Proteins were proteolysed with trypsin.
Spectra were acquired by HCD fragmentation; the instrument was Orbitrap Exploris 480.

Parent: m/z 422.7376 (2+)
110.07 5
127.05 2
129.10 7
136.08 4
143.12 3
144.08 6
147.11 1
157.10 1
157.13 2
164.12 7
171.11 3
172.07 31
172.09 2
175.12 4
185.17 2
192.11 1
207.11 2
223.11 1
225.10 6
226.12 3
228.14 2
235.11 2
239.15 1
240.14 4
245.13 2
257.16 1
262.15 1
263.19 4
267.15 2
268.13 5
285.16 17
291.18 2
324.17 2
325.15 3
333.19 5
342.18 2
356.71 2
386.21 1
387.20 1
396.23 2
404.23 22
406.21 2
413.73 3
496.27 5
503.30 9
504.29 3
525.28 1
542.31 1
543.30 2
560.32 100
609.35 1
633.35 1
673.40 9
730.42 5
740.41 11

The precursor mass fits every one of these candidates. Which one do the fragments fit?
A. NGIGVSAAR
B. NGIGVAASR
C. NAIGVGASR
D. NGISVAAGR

B (NGIGVAASR). How many b and y ions match? 9 for A, 11 for B, 4 for C and 6 for D.

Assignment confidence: 0.99
Peak labels: 129.10 = int. GV-CO, 143.12 = int. GI-CO, 144.08 = a2, 157.10 = int. GV, 171.11 = int. GI, 172.07 = b2, 175.12 = y1, 228.14 = int. GIG, 245.13 = y2-NH3, 257.16 = a3, 262.15 = y2, 267.15 = b3-H2O, 268.13 = b3-NH3, 285.16 = b3, 324.17 = b4-H2O, 325.15 = b4-NH3, 333.19 = y3, 342.18 = b4, 356.71 = y8-H2O++, 386.21 = y4-H2O, 387.20 = y4-NH3, 404.23 = y4, 413.73 = parent-H2O++, 503.30 = y5, 542.31 = y6-H2O, 560.32 = y6, 673.40 = y7, 730.42 = y8